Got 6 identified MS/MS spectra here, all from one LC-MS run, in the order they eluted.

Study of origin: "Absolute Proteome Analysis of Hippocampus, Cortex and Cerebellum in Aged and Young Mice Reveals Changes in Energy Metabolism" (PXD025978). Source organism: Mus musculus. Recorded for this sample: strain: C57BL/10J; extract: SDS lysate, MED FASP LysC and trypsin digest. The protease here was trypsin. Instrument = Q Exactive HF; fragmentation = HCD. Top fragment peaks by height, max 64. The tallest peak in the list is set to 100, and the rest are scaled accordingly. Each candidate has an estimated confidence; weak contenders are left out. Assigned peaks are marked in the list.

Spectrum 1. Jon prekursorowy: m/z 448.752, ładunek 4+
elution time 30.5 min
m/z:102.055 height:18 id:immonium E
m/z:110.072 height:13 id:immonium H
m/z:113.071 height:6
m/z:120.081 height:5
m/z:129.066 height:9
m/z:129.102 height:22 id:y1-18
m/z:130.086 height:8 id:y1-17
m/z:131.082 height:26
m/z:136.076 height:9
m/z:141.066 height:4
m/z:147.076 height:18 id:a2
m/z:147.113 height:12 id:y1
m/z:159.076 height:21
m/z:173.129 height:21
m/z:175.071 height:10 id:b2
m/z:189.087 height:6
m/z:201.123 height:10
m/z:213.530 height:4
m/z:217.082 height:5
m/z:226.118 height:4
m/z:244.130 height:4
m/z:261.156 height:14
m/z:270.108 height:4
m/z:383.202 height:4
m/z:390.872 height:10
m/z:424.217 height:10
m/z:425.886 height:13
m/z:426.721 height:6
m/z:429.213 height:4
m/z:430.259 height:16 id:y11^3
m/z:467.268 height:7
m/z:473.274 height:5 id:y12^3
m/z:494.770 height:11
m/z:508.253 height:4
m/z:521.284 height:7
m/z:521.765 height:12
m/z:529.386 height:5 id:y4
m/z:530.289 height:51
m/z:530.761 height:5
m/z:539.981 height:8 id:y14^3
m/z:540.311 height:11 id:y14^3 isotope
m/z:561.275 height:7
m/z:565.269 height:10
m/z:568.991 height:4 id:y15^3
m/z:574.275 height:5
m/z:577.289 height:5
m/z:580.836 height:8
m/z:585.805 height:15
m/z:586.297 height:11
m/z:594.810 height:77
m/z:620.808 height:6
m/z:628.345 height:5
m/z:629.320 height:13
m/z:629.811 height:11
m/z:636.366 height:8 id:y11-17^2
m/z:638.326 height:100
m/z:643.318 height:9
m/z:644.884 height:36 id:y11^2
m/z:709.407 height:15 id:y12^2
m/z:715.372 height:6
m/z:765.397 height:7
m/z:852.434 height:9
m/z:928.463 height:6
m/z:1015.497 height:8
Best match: SSSLEPQRGSPHLLRK
How sure: 0.90
Competing matches: none close
Modifications: none
Formula: C76H130N26O24
Neutral mass: 1790.979 Da

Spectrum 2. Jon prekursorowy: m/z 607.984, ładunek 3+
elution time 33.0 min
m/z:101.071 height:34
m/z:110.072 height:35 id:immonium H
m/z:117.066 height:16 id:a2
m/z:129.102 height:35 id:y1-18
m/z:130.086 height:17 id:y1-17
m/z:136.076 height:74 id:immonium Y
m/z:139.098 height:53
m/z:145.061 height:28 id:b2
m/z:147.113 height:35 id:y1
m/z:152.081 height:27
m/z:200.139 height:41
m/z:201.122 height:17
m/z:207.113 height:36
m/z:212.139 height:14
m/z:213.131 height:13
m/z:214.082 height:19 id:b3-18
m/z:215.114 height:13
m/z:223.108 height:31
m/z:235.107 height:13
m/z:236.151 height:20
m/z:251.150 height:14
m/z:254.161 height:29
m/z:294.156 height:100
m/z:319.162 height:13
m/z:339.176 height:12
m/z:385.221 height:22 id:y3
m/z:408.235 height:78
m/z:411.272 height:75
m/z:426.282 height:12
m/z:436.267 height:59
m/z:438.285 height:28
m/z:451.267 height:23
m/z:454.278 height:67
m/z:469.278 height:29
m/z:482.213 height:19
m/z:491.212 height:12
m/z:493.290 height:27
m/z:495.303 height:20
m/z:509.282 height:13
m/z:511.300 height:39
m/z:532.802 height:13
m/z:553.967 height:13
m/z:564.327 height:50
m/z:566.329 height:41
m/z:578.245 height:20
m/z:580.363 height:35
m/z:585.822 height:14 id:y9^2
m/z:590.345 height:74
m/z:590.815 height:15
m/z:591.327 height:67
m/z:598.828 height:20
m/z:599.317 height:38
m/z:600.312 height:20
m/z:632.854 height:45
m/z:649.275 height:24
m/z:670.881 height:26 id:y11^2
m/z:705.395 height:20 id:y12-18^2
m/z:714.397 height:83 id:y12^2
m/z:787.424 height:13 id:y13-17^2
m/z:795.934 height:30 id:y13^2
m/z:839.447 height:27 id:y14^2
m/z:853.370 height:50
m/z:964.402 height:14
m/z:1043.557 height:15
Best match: GSSYSGLLERHHIHTK
How sure: 0.90
Competing matches: none close
Modifications: none
Formula: C79H124N26O24
Neutral mass: 1820.930 Da

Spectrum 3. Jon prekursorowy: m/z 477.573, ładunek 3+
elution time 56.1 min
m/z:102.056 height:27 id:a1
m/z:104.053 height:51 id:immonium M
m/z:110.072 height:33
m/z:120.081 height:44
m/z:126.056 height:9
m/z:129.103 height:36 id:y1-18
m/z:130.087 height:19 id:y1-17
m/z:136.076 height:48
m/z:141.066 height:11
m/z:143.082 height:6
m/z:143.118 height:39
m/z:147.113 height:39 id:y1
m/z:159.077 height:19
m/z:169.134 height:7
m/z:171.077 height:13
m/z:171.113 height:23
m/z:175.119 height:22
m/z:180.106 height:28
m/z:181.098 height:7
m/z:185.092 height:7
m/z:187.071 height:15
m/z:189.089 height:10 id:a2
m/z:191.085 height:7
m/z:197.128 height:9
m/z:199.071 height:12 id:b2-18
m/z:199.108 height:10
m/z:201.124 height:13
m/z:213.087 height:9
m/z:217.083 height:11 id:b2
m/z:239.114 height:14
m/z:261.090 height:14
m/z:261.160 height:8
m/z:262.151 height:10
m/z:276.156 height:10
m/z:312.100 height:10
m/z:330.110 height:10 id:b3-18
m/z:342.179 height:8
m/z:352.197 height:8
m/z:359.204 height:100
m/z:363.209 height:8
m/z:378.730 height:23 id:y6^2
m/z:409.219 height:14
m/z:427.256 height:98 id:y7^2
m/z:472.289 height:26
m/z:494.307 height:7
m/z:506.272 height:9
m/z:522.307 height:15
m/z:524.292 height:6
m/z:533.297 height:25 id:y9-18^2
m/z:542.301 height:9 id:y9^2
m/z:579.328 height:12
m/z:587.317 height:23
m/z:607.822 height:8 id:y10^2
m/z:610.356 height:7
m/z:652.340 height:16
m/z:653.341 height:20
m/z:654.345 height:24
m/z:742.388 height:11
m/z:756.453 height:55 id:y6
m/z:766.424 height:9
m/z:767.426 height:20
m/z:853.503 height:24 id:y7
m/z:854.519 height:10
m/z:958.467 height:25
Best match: ESMETPPGRWLK
How sure: 0.90
Competing matches: none close
Modifications: none
Formula: C63H99N17O19S
Neutral mass: 1429.697 Da

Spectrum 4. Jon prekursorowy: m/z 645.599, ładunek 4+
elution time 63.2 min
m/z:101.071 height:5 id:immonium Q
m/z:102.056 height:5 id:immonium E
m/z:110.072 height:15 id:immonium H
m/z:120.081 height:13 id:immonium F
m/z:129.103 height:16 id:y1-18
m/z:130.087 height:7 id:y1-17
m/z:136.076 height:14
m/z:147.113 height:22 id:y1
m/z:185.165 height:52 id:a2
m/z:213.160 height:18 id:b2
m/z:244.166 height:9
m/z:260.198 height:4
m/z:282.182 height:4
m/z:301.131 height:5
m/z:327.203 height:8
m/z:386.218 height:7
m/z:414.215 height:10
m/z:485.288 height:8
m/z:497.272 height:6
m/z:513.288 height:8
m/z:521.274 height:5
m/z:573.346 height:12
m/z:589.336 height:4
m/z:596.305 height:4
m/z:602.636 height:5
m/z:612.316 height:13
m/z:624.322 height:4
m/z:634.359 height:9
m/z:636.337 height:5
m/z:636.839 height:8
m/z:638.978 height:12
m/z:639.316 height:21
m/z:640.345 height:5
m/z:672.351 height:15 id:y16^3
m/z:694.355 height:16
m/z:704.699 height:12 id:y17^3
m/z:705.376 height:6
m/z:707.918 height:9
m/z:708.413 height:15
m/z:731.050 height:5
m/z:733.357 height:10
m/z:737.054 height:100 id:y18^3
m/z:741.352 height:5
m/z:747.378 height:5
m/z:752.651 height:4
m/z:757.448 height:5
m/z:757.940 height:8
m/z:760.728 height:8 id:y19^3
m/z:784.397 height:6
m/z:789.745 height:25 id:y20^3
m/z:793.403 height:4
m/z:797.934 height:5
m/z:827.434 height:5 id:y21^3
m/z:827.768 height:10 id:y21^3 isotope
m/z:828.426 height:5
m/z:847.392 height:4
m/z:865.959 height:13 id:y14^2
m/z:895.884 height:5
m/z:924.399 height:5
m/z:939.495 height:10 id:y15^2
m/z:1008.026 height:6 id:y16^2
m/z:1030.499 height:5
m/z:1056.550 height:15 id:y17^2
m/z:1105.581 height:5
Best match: VLSAPPHFHFGQTNRTPEFLRK
How sure: 0.90
Competing matches: none close
Modifications: none
Formula: C119H179N35O30
Neutral mass: 2578.367 Da

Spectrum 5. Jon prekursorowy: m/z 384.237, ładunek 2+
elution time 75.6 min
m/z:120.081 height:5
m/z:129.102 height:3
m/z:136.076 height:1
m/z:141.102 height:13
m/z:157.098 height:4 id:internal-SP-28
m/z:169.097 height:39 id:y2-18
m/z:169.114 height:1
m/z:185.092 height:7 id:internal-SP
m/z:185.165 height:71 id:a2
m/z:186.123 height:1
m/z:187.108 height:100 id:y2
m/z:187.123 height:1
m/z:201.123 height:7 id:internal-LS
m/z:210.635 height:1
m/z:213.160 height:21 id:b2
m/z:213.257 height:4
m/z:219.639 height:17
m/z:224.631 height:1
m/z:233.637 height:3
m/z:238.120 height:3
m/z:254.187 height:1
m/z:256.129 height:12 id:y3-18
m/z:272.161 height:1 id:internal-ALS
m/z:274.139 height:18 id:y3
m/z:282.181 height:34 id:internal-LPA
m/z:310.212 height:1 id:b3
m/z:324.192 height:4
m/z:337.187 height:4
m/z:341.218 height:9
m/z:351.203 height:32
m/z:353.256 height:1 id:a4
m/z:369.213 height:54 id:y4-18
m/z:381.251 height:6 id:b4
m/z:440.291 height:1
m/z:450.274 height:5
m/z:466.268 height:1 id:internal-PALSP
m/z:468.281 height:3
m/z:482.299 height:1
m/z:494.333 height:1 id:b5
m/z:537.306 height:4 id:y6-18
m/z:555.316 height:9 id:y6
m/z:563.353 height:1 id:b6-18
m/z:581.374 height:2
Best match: VLPALSPA
How sure: 0.99
Competing matches: none close
Modifications: none
Formula: C36H62N8O10
Neutral mass: 766.459 Da

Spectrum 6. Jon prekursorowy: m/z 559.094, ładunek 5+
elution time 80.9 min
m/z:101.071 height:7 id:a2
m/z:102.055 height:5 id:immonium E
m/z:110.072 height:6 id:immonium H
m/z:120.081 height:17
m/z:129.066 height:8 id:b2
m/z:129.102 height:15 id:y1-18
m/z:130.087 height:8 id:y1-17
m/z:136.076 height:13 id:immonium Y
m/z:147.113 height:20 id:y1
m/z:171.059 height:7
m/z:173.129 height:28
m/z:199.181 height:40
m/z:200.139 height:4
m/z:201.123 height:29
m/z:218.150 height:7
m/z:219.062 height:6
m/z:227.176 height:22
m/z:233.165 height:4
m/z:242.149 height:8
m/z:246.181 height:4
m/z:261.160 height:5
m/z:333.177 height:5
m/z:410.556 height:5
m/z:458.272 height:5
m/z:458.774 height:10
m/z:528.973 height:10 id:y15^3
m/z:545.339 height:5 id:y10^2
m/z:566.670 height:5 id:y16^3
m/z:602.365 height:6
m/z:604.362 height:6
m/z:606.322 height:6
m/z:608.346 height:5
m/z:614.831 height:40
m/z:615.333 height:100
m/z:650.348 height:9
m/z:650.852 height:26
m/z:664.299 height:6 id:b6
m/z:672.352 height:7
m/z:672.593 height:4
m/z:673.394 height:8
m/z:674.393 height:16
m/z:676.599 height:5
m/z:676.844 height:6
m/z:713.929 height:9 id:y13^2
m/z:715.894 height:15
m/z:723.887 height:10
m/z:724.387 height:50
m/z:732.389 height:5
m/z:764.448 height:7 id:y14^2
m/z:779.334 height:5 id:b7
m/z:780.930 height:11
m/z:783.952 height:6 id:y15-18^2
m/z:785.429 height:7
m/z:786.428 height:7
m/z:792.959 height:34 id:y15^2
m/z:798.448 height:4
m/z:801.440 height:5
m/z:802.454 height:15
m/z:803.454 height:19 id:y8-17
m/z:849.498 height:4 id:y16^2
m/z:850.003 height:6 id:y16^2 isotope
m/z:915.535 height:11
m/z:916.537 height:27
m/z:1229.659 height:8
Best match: AGSRYEDSNNLGTSHLLRLASSLTTK
How sure: 0.90
Competing matches: none close
Modifications: none
Formula: C117H195N37O42
Neutral mass: 2790.434 Da